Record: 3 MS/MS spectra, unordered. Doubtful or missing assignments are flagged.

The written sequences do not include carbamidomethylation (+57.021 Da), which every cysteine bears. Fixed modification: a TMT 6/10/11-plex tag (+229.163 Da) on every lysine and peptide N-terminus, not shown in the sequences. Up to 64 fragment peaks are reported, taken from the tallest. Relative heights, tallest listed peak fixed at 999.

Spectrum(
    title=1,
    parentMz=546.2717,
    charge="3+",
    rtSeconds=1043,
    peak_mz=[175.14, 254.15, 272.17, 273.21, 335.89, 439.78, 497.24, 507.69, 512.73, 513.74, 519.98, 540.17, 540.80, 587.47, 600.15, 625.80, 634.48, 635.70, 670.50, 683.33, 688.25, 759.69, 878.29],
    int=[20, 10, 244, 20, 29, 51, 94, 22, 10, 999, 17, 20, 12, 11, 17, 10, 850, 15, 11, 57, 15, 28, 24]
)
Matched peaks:
272.17  y2 +PR
878.29  y7
439.78  y7²⁺
634.48  b11-H3PO4²⁺
513.74  prec-H3PO4³⁺
Best candidate: QASATAPGRES[+79.9663]PR
Conf.: 99%
Share of listed intensity explained: 84%
Cleavages seen: 2 of 12
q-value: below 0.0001
Protein: Protein bassoon (Bsn, O88737)
Residues: 95-107
Protein's organism: Mus musculus

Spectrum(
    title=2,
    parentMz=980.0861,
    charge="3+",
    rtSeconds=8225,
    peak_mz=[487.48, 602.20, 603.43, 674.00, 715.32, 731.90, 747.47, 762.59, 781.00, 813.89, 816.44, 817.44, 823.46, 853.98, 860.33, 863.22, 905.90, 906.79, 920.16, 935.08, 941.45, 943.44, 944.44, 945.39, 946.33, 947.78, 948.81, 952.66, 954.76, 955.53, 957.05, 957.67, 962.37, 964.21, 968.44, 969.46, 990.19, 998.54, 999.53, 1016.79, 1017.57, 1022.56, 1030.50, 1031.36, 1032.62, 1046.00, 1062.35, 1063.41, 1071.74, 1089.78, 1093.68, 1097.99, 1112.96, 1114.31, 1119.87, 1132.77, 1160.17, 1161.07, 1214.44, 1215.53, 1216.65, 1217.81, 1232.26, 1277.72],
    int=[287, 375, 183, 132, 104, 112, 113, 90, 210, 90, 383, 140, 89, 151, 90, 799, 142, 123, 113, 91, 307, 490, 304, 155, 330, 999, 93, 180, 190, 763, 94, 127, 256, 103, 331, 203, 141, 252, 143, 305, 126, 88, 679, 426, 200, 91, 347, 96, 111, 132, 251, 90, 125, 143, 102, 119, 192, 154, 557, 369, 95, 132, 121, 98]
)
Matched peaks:
487.48  y5
602.20  y6 +D
715.32  y7 +L
816.44  y8 +T
1016.79  y10 +AE
863.22  y16²⁺
943.44  b6
1030.50  b7 +S
1214.44  b9 +PS
1062.35  b17²⁺
747.47  b12-H3PO4²⁺
1160.17  b19-H2O²⁺
853.98  b13²⁺ or y16-H2O²⁺
998.54  y19²⁺ or y10-H2O
947.78  prec-H3PO4³⁺
817.44  y8 iso1
944.44  b6 iso1
1031.36  b7 iso1
1215.53  b9 iso1
Best candidate: SSCSEYSPSPS[+79.9663]LDSEAETLDGGPTR
Conf.: 70%
Other possibilities: SSCSEYSPS[+79.9663]PSLDSEAETLDGGPTR (20%); SSCSEYSPSPSLDS[+79.9663]EAETLDGGPTR (5%)
Protein: Protein bassoon (Bsn, O88737)
Residues: 1131-1155
Protein's organism: Mus musculus

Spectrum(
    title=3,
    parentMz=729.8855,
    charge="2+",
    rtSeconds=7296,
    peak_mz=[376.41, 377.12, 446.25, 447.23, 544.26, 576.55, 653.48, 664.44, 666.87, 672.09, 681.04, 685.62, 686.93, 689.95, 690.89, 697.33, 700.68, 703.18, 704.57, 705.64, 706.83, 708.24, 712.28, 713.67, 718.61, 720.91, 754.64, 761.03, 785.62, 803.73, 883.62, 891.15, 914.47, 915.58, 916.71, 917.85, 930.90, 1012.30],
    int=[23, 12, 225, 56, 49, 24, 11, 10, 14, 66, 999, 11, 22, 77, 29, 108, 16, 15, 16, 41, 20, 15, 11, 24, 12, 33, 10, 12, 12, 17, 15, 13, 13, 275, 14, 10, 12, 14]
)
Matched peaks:
376.41  y1 +K
576.55  y3 +EA
705.64  y4 +E
915.58  y6 +PI
544.26  b2 +FS[+79.9663]
446.25  b2-H3PO4
914.47  b6-H3PO4
681.04  prec-H3PO4²⁺
720.91  prec-H2O²⁺
706.83  y4 iso1
916.71  y6 iso1
Best candidate: FS[+79.9663]PIEEAK
Conf.: 99%
Share of listed intensity explained: 73%
Cleavages seen: 4 of 7
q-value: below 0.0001
Protein: Protein bassoon (Bsn, O88737)
Residues: 3381-3388
Protein's organism: Mus musculus

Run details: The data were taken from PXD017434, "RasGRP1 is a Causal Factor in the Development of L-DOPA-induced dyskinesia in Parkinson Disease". Material from Mus musculus was analysed. The study asks how striatal RasGRP1 contributes to L-DOPA-induced dyskinesia in a 6-hydroxydopamine lesioned mouse model of Parkinson disease. Striatum from wild type and RasGRP1 knockout mice treated with L-DOPA was analysed by TMT-labelled phosphoproteomics, with both genotypes multiplexed in each plex. Sample conditions: material: striatum; treatment: L-DOPA; extract: phosphopeptide enrichment (Fe-NTA). Proteolysis: trypsin. Setup: Orbitrap Fusion, CID. Low-resolution MS/MS; allow 0.5 m/z on fragment masses.